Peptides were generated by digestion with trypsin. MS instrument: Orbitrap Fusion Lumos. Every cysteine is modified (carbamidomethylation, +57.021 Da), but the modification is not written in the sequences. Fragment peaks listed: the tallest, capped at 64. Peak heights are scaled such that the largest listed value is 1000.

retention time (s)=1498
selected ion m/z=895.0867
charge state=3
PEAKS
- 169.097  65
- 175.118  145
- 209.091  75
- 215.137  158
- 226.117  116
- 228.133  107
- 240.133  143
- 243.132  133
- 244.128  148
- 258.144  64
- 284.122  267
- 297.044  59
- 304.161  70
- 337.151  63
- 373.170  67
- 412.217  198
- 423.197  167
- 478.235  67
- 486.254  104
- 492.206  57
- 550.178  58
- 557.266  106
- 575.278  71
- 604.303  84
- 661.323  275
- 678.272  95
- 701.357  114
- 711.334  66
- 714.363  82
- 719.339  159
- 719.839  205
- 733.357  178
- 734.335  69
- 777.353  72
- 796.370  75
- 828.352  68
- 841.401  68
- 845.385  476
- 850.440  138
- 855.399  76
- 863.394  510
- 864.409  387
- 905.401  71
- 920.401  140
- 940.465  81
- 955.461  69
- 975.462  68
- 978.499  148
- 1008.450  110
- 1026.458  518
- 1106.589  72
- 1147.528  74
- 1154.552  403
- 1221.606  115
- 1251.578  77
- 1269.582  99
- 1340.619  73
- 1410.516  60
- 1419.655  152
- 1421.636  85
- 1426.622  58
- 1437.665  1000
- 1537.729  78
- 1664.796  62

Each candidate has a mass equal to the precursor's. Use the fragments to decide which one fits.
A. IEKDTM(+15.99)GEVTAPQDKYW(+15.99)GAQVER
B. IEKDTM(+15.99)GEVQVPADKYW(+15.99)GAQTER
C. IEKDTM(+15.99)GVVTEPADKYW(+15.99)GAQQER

The peptide is IEKDTM(+15.99)GEVQVPADKYW(+15.99)GAQTER (B).

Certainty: good, 90%
Annotation:
ion	m/z
y1+	175.118
y2+	304.161
y5+	604.303
y6+	661.323
y7+	863.394
y8+	1026.458
y9+	1154.552
y10+	1269.582
y11+	1340.619
y12+	1437.665
y12++	719.339
y14+	1664.796
y17++	975.462
b2+	243.132
b4+	486.254
b6+	734.335
b8+	920.401
b10+	1147.528
y7-H2O+	845.385
y7-H2O++	423.197
y8-H2O+	1008.450
y10-H2O+	1251.578
y12-H2O+	1419.655
a2+	215.137
internal PA	169.097
internal VQ	228.133
internal EK-H2O	240.133
internal KD	244.128
internal EK	258.144
internal PAD	284.122
internal EKD	373.170
internal PADK	412.217
internal PADKY	575.278
internal PADKYW(+15.99)	777.353
y12++ isotope	719.839